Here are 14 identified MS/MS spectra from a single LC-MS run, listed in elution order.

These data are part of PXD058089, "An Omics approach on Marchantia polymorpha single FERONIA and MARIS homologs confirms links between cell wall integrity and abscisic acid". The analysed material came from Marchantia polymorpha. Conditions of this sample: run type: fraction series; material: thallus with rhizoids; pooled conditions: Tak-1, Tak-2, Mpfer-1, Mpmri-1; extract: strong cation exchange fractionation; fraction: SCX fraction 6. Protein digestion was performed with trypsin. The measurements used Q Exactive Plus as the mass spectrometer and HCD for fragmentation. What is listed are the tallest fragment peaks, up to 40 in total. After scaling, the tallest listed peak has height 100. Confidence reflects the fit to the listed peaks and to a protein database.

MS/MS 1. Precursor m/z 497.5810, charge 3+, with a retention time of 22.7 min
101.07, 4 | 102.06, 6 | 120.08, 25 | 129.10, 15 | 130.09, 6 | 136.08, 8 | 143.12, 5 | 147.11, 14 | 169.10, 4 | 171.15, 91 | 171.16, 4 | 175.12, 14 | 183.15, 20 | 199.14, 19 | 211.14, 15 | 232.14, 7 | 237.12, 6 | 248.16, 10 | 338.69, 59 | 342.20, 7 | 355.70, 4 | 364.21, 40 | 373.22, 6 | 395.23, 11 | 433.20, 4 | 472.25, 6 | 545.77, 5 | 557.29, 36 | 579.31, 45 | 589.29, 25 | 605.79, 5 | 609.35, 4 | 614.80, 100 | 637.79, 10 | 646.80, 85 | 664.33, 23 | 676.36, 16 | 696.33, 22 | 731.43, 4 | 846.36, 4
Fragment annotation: y1 = 175.12, y3 = 373.22, y6^2+ = 364.21, y8^2+ = 472.25, y9^2+ = 545.77, y10^2+ = 589.29, y11^2+ = 646.80, y12^2+ = 696.33, b2 = 199.14, y5-17 = 609.35, y6-17^2+ = 355.70, y10-64^2+ = 557.29, y11-64^2+ = 614.80, y11-18^2+ = 637.79, y12-64^2+ = 664.33, a2 = 171.15
Candidates, best first:
1. VVDSM[Oxidation]TDTPRPTR | 0.99
Mods: oxidation on M5 | Chemical formula: C60H103N19O23S | Explained intensity: 62% | Backbone bonds with an ion: 8 of 12 | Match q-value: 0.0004 | Measured neutral mass: 1489.721 Da | Order not shown by the fragments: T6-D7, T8-R10, P11-T12

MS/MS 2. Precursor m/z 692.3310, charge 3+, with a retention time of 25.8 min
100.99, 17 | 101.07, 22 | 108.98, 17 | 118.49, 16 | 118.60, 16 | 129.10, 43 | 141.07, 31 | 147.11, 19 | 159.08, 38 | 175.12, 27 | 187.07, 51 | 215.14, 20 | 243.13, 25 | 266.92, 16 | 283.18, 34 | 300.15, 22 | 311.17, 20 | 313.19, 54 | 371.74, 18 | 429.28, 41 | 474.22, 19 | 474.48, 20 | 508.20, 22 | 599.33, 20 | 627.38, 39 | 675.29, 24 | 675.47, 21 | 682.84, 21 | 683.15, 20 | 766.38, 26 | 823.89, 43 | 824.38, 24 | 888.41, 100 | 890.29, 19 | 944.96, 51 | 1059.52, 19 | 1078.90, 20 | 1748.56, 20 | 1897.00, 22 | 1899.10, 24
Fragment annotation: y1 = 147.11, y4 = 429.28, y6 = 627.38, y14^2+ = 766.38, y15^2+ = 823.89, y16^2+ = 888.41, y17^2+ = 944.96, b2 = 187.07, b3 = 300.15, y1-18 = 129.10, a2 = 159.08, internal EI-28 = 215.14, internal EI = 243.13, internal PGK = 283.18, internal SEKE = 474.22, immonium Q = 101.07
Candidates, best first:
1. GEIEDQSEKESDTPTPGKK | 0.90
Mods: none | Chemical formula: C85H139N23O37 | Explained intensity: 53% | Backbone bonds with an ion: 7 of 18 | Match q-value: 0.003 | Measured neutral mass: 2073.971 Da | Order not shown by the fragments: G1-E2, Q6-T13, P14-T15, P16-K18

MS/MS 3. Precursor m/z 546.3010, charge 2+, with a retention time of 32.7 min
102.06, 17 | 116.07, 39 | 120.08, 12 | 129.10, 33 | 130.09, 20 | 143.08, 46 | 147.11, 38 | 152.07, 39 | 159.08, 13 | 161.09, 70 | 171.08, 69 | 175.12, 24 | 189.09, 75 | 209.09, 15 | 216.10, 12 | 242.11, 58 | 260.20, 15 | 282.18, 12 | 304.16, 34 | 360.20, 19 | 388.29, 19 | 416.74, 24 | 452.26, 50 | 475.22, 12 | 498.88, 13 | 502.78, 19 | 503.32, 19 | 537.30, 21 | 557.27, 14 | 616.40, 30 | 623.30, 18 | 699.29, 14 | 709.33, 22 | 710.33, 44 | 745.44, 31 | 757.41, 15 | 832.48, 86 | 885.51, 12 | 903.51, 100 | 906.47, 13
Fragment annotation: y1 = 147.11, y2 = 260.20, y3 = 388.29, y5 = 616.40, y6 = 745.44, y7 = 832.48, y7^2+ = 416.74, y8 = 903.51, y8^2+ = 452.26, y9^2+ = 502.78, b2 = 189.09, y1-18 = 129.10, y1-17 = 130.09, y8-18 = 885.51, b2-18 = 171.08, b3-18 = 242.11, a2 = 161.09, precursor-18^2+ = 537.30, internal AS = 159.08, immonium E = 102.06
Candidates, best first:
1. STASEIDKLK | 0.99
Mods: none | Chemical formula: C46H82N12O18 | Explained intensity: 65% | Backbone bonds with an ion: 8 of 9 | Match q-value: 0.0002 | Measured neutral mass: 1090.587 Da | Order not shown by the fragments: I6-D7

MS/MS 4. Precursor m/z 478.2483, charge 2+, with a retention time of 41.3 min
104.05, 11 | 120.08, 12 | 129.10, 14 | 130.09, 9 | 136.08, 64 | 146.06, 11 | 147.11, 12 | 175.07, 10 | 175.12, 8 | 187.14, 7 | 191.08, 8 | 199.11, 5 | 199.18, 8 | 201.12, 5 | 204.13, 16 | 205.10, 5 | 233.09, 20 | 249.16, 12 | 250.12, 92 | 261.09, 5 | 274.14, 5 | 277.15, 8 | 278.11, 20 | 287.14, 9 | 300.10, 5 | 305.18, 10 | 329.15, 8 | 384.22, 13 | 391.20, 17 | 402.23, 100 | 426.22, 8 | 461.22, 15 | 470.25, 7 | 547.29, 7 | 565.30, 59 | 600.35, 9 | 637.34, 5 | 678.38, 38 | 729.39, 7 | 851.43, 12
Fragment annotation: y1 = 147.11, y2 = 204.13, y3 = 305.18, y4 = 402.23, y5 = 565.30, y6 = 678.38, b2 = 278.11, b3 = 391.20, y1-18 = 129.10, y1-17 = 130.09, y4-18 = 384.22, y5-18 = 547.29, b2-17 = 261.09, a2 = 250.12, internal PT = 199.11, internal YL-28 = 249.16, internal YL = 277.15, immonium Y = 136.08
Candidates, best first:
1. NYLYPTGK | 0.99
Mods: none | Chemical formula: C45H66N10O13 | Explained intensity: 72% | Backbone bonds with an ion: 6 of 7 | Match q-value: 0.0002 | Measured neutral mass: 954.482 Da | Order not shown by the fragments: N1-Y2

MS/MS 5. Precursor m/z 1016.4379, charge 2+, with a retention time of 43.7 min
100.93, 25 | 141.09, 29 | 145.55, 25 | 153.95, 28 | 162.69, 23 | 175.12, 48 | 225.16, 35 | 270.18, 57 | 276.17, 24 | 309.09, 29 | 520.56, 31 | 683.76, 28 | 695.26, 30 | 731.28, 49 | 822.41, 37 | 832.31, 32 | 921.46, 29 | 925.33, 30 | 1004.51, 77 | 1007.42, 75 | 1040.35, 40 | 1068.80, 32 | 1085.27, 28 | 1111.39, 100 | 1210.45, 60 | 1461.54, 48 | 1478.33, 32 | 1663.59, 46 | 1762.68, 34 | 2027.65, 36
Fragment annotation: y1 = 175.12, y6 = 695.26, y8 = 925.33, y9 = 1040.35, y10 = 1111.39, y11 = 1210.45, y14 = 1461.54, y14^2+ = 731.28, y16 = 1663.59, y16^2+ = 832.31, y17 = 1762.68, b3 = 270.18, b9 = 822.41, b10 = 921.46, precursor-18^2+ = 1007.42
Candidates, best first:
1. GLVVSDGGHVADDDSC[Carbamidomethyl]ASDR | 0.90
Mods: carbamidomethylation on C16 | Chemical formula: C79H126N26O35S | Explained intensity: 60% | Backbone bonds with an ion: 9 of 19 | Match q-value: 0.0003 | Measured neutral mass: 2030.861 Da | Order not shown by the fragments: G1-V3, S5-D6, G7-H9, S15-D19

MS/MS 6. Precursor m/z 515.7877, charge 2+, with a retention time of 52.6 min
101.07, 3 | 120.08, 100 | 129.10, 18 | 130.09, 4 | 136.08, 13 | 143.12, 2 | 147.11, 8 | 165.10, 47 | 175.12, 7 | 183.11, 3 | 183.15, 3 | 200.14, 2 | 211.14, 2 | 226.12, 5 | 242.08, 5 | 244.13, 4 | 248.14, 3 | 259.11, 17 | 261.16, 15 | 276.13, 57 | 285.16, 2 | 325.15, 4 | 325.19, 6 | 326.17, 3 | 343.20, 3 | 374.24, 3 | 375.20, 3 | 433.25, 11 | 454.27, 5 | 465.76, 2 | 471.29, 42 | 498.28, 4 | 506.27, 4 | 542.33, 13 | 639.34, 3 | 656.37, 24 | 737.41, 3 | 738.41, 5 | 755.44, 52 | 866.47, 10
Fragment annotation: y1 = 147.11, y2 = 261.16, y3 = 374.24, y4 = 471.29, y5 = 542.33, y6 = 656.37, y7 = 755.44, b2 = 276.13, b3 = 375.20, y1-18 = 129.10, y1-17 = 130.09, y2-17 = 244.13, y4-17 = 454.27, y6-17 = 639.34, y7-17 = 738.41, y8-17 = 866.47, b2-17 = 259.11, a2 = 248.14, internal PL-28 = 183.15, internal PL = 211.14, internal VNA = 285.16, internal PLN = 325.19, immonium Q = 101.07, immonium F = 120.08
Candidates, best first:
1. FQVNAPLNK | 0.99
Mods: none | Chemical formula: C47H75N13O13 | Explained intensity: 77% | Backbone bonds with an ion: 7 of 8 | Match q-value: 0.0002 | Measured neutral mass: 1029.561 Da | Order not shown by the fragments: F1-Q2

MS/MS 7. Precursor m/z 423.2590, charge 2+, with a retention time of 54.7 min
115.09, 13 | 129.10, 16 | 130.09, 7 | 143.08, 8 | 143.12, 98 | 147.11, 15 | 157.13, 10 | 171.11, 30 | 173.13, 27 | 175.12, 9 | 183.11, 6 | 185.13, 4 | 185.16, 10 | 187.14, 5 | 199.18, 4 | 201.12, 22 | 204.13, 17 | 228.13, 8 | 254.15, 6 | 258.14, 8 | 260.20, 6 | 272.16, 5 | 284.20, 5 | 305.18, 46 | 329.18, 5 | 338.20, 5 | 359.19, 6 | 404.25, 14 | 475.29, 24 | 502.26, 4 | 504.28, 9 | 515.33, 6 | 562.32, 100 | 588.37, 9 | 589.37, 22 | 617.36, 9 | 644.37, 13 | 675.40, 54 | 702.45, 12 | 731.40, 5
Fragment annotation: y1 = 147.11, y2 = 204.13, y3 = 305.18, y4 = 404.25, y5 = 475.29, y6 = 562.32, y7 = 675.40, y7^2+ = 338.20, b2 = 171.11, b3 = 284.20, y1-18 = 129.10, y1-17 = 130.09, a2 = 143.12, internal IS-28 = 173.13, internal IS-18 = 183.11, internal IS = 201.12, internal ISA-18 = 254.15, internal SAV = 258.14, internal ISA = 272.16, internal AVTG = 329.18, internal SAVT = 359.19
Candidates, best first:
1. GLISAVTGK | 0.99
Mods: none | Chemical formula: C37H68N10O12 | Explained intensity: 76% | Backbone bonds with an ion: 7 of 8 | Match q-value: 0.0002 | Measured neutral mass: 844.503 Da | Order not shown by the fragments: G1-L2

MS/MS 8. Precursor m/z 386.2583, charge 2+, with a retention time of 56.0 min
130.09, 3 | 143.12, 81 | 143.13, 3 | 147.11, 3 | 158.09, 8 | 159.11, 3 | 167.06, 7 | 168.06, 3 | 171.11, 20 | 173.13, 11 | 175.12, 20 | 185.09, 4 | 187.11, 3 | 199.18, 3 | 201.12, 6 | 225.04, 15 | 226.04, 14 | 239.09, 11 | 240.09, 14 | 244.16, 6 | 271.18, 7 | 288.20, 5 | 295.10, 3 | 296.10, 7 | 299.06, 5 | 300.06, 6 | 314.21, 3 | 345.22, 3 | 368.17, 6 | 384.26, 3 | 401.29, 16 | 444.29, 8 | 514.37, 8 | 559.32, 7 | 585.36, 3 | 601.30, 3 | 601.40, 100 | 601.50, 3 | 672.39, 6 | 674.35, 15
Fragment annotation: y1 = 175.12, y2 = 288.20, y3 = 401.29, y4 = 514.37, y5 = 601.40, b2 = 171.11, y1-17 = 158.09, y2-17 = 271.18, y3-17 = 384.26, a2 = 143.12, internal VS-28 = 159.11, internal SI-28 = 173.13, internal VS = 187.11, internal SI = 201.12, internal SII = 314.21
Candidates, best first:
1. AVSIILR | 0.99
Mods: none | Chemical formula: C35H66N10O9 | Explained intensity: 65% | Backbone bonds with an ion: 5 of 6 | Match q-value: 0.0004 | Measured neutral mass: 770.502 Da | Order not shown by the fragments: A1-V2

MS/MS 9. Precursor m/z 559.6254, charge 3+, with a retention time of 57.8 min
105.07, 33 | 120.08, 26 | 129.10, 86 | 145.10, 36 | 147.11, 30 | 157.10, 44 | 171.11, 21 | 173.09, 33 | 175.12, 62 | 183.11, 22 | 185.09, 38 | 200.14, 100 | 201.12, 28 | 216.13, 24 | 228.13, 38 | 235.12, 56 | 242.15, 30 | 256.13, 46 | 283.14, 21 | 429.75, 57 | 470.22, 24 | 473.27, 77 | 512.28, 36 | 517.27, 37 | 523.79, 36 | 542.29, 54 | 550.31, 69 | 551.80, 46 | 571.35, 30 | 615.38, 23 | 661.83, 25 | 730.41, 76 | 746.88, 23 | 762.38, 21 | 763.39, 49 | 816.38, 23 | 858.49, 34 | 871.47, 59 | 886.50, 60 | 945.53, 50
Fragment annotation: y1 = 175.12, y5 = 571.35, y8 = 886.50, y9^2+ = 512.28, y12^2+ = 661.83, y14^2+ = 746.88, b2 = 185.09, b3 = 256.13, y10-18^2+ = 551.80, a2 = 157.10, a3 = 228.13, internal PAVSD = 470.22
Candidates, best first:
1. SPAVSDPHSDLPTVVR | 0.90
Mods: none | Chemical formula: C72H117N21O25 | Explained intensity: 28% | Backbone bonds with an ion: 7 of 15 | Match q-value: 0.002 | Measured neutral mass: 1675.854 Da | Order not shown by the fragments: S1-P2, S5-P7, S9-L11, P12-V15

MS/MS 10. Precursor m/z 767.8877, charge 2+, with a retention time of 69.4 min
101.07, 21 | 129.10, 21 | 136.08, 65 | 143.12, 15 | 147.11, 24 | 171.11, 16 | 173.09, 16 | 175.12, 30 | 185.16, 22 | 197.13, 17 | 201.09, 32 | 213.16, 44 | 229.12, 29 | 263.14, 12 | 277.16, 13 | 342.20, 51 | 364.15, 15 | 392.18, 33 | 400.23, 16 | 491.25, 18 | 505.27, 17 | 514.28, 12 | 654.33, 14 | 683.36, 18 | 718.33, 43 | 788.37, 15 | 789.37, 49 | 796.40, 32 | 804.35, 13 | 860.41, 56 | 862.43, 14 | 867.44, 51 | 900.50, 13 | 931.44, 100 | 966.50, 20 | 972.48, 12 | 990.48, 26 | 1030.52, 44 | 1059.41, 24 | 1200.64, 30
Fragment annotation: y1 = 175.12, y3 = 400.23, y4 = 514.28, y6 = 718.33, y7 = 789.37, y8 = 860.41, y9 = 931.44, y10 = 1030.52, b2 = 229.12, b3 = 342.20, b4 = 505.27, y6-64 = 654.33, y8-64 = 796.40, y9-64 = 867.44, internal VA-28 = 143.12, internal VA = 171.11, internal YV = 263.14, internal LY = 277.16, internal DLY = 392.18, internal DLYV = 491.25, immonium Q = 101.07, immonium Y = 136.08
Candidates, best first:
1. LDLYVAAAGM[Oxidation]NPQR | 0.99
Mods: oxidation on M10 | Chemical formula: C66H107N19O21S | Explained intensity: 66% | Backbone bonds with an ion: 10 of 13 | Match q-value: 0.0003 | Measured neutral mass: 1533.761 Da | Order not shown by the fragments: L1-D2, G9-M10, P12-Q13

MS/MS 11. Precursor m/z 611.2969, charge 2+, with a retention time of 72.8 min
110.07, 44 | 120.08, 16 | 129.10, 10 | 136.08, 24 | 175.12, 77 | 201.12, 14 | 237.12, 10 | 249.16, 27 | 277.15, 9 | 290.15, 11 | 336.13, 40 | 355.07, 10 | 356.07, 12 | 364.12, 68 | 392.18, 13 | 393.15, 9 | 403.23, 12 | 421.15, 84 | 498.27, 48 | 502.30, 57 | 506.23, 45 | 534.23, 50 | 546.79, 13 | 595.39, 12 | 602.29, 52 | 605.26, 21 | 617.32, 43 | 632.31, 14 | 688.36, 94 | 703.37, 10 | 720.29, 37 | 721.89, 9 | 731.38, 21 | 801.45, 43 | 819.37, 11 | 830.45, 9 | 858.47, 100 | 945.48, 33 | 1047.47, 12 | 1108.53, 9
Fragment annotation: y1 = 175.12, y2 = 290.15, y3 = 403.23, y4 = 502.30, y5 = 617.32, y6 = 688.36, y7 = 801.45, y8 = 858.47, y9^2+ = 498.27, b3 = 364.12, b4 = 421.15, b5 = 534.23, b6 = 605.26, b7 = 720.29, b8 = 819.37, b10 = 1047.47, a3 = 336.13, a4 = 393.15, a5 = 506.23, precursor-18^2+ = 602.29, immonium H = 110.07
Candidates, best first:
1. [Gln->pyro-Glu]-QDHGLADVLDR | 0.99
Mods: cyclisation to pyroglutamate on the N-terminus | Chemical formula: C51H80N16O19 | Explained intensity: 78% | Backbone bonds with an ion: 9 of 10 | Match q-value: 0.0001 | Measured neutral mass: 1220.579 Da | Order not shown by the fragments: Q1-D2

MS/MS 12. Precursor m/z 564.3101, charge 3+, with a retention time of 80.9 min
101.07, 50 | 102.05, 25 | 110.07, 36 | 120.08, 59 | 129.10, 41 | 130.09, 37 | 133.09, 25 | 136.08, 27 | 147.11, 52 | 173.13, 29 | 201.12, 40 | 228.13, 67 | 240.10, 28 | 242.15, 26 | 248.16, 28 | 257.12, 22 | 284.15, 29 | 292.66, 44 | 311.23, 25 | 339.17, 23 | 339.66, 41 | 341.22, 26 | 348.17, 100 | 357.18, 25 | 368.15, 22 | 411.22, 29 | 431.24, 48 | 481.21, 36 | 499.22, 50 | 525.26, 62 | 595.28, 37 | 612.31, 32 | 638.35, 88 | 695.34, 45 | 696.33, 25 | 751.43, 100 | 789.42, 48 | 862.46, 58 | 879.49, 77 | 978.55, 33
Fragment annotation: y1 = 147.11, y2 = 248.16, y3 = 411.22, y4 = 525.26, y5 = 638.35, y6 = 751.43, y7 = 879.49, y8 = 978.55, b2 = 257.12, b4 = 499.22, b5 = 612.31, y1-18 = 129.10, y1-17 = 130.09, y7-17 = 862.46, y7-18^2+ = 431.24, b2-17 = 240.10, b3-17 = 368.15, b4-18 = 481.21, b5-17 = 595.28, b6-18 = 695.34, b6-17 = 696.33, a1 = 101.07, internal TV-28 = 173.13, internal TV = 201.12, internal NI = 228.13, internal QL = 242.15, internal VQL = 341.22, immonium Y = 136.08
Candidates, best first:
1. QQQNITVQLLNYTK | 0.99
Mods: none | Chemical formula: C74H123N21O24 | Explained intensity: 72% | Backbone bonds with an ion: 11 of 13 | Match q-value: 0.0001 | Measured neutral mass: 1689.908 Da | Order not shown by the fragments: Q3-N4

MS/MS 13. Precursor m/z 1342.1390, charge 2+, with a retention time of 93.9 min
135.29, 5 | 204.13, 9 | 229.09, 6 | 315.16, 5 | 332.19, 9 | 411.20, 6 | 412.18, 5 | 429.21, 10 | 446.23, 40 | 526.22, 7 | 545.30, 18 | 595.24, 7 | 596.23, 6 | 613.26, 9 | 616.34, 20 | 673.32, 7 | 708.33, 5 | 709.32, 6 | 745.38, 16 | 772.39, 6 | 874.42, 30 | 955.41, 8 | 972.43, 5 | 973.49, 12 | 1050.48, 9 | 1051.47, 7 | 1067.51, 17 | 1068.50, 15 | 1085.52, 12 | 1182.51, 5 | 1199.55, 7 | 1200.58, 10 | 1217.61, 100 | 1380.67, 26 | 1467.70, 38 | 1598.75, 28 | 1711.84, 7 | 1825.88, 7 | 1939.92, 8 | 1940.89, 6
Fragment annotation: y2 = 204.13, y3 = 332.19, y4 = 446.23, y5 = 545.30, y6 = 616.34, y7 = 745.38, y8 = 874.42, y9 = 973.49, y11 = 1217.61, y12 = 1380.67, y13 = 1467.70, y14 = 1598.75, y15 = 1711.84, y16 = 1825.88, y17 = 1939.92, b9 = 972.43, b10 = 1085.52, y3-17 = 315.16, y4-17 = 429.21, y11-17 = 1200.58, b4-18 = 412.18, b5-18 = 526.22, b6-18 = 613.26, b9-17 = 955.41, b10-18 = 1067.51, b10-17 = 1068.50, internal NN = 229.09, internal PFVEEA = 673.32
Candidates, best first:
1. ESVNNSLNNLMSYPFVEEAVNQGK | 0.99
Mods: none | Chemical formula: C115H179N31O41S | Explained intensity: 87% | Backbone bonds with an ion: 15 of 23 | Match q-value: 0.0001 | Measured neutral mass: 2682.263 Da | Order not shown by the fragments: E1-L7, P14-F15, G23-K24

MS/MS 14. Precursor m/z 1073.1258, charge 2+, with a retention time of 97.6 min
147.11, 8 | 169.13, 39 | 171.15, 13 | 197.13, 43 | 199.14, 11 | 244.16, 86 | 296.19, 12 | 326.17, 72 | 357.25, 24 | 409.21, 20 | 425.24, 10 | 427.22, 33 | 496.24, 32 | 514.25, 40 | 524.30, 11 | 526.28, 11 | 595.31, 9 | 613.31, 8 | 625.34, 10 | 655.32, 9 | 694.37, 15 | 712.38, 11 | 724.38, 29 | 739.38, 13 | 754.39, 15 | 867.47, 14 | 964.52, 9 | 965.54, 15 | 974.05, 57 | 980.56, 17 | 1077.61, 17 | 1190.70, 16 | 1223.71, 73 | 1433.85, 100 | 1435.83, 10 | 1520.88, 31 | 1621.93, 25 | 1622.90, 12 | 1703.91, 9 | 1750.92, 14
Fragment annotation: y1 = 147.11, y2 = 244.16, y3 = 357.25, y11 = 1223.71, y13 = 1433.85, y14 = 1520.88, y15 = 1621.93, y18^2+ = 974.05, b2 = 199.14, b3 = 296.19, b5 = 524.30, b7 = 712.38, y16-17^2+ = 867.47, y18-17^2+ = 965.54, b7-18 = 694.37, a2 = 171.15, internal VP-28 = 169.13, internal VP = 197.13, internal PVE = 326.17, internal VPVE = 425.24, internal PVET = 427.22, internal PVETS = 514.25, internal PLSDL = 526.28, internal PLSDLE = 655.32
Candidates, best first:
1. VVPVETSPIPLSDLEVIIPK | 0.90
Mods: none | Chemical formula: C100H169N21O30 | Explained intensity: 76% | Backbone bonds with an ion: 9 of 19 | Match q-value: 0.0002 | Measured neutral mass: 2144.237 Da | Order not shown by the fragments: V4-E5, P8-I9, P10-I17